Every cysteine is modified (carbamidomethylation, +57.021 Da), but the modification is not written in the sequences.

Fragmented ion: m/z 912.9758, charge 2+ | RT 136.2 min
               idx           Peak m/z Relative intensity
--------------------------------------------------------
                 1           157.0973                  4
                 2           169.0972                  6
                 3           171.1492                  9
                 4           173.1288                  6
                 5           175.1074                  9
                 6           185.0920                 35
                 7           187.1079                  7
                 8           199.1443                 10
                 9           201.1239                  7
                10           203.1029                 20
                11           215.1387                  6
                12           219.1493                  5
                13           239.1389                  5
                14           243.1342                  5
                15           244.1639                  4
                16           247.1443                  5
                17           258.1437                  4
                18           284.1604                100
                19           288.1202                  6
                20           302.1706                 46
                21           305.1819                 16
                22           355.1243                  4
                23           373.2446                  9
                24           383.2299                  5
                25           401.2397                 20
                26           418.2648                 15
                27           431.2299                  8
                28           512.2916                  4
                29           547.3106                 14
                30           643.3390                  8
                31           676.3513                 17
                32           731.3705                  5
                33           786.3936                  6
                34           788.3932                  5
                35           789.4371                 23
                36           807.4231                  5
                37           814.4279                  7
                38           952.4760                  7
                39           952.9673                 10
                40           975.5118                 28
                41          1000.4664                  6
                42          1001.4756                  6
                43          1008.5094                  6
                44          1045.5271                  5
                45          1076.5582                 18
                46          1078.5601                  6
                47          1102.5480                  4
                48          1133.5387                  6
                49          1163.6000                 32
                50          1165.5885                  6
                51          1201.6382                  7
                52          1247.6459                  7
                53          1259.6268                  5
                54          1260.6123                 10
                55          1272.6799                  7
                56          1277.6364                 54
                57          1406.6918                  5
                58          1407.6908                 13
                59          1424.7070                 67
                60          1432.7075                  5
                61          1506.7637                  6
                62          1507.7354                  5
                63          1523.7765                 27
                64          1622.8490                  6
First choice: TTVVFNSTWLEELGTK (confidence 0.99)
Calculated mass: 1823.9305 Da
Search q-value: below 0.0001
Source protein: Tyrosine--tRNA ligase (tyrS, O67632)
Order not fixed by the main ion series: G14-K16
Peak labels: b3-H2O = 284.16, y12 = 1424.71, y11 = 1277.64, b3 = 302.17, b2-H2O = 185.09, y10 = 1163.60, y8 = 975.51, y13 = 1523.78, y7 = 789.44, b4 = 401.24, b2 = 203.10, y9 = 1076.56, y6 = 676.35, y3 = 305.18, y4 = 418.26, y5 = 547.31, b12 = 1407.69, b11-H2O = 1260.61, VV internal = 199.14, VV-CO internal = 171.15, a4 = 373.24, a2 = 175.11, TV internal = 201.12, y14 = 1622.85, LE-CO internal = 215.14, y13-NH3 = 1506.76, TV-CO internal = 173.13, b4-H2O = 383.23, y12-H2O = 1406.69, LE internal = 243.13, VF internal = 247.14, y11-H2O = 1259.63, VF-CO internal = 219.15, b7-H2O = 731.37

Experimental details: Sample organism: Aquifex aeolicus. Sample details: strain: VF5; material: cells; medium: SME mineral medium with thiosulfate under H2/CO2; time: late exponential phase; extract: total protein extract (5% SDS), S-Trap digestion. Proteolysis: trypsin. Data were collected with HCD fragmentation on Q Exactive.